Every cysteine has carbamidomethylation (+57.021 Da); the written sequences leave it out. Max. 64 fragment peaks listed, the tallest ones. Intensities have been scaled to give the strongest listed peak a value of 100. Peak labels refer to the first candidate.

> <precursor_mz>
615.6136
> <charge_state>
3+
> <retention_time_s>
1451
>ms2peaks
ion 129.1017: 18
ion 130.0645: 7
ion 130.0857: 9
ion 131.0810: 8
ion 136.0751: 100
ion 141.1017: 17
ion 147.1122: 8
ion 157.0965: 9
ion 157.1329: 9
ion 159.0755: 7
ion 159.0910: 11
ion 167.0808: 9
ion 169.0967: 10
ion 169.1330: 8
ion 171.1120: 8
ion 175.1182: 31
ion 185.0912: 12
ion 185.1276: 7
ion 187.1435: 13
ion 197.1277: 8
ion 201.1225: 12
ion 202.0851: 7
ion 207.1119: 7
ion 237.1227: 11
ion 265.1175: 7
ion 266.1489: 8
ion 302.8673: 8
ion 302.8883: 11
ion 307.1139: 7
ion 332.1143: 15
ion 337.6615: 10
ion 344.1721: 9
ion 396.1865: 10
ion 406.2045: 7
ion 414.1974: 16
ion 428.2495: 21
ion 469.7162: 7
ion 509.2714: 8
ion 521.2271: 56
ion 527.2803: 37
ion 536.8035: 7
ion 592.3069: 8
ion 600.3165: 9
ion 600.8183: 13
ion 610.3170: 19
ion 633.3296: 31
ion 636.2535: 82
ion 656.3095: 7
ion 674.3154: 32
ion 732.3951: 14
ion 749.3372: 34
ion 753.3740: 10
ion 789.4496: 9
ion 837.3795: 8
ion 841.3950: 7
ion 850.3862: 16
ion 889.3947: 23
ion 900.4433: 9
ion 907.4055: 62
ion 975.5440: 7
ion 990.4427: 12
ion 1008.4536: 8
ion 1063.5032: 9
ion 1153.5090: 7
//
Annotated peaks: 131.0810 -> int TG-CO | 136.0751 -> Y immonium | 159.0755 -> int TG | 159.0910 -> W immonium | 171.1120 -> b1 | 175.1182 -> y1 | 237.1227 -> int YT-CO | 265.1175 -> int YT | 337.6615 -> b6^2 | 344.1721 -> y2-NH3 | 396.1865 -> b4-H2O | 414.1974 -> b4 | 469.7162 -> b8^2 | 509.2714 -> b5-H2O | 521.2271 -> y3 | 527.2803 -> b5 | 610.3170 -> b6-CH4SO | 636.2535 -> y4 | 656.3095 -> b6-H2O | 674.3154 -> b6 | 749.3372 -> y5 | 837.3795 -> b7 | 850.3862 -> y6 | 889.3947 -> y7-H2O | 907.4055 -> y7 | 990.4427 -> y8-H2O | 1008.4536 -> y8 | 1153.5090 -> y9-H2O
Call: (+42.01)-KGADIM(+15.99)YTGTLDCWR (likely, 80%)
Measured neutral mass: 1843.819 Da

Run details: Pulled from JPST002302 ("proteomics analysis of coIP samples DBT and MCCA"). The material is from Mus musculus. Sample details: genotype: wild type; treatment: anti-MCCA antibody pull-down. Proteins were subjected to digestion with trypsin. The spectra come from Q Exactive, and fragmentation was by HCD.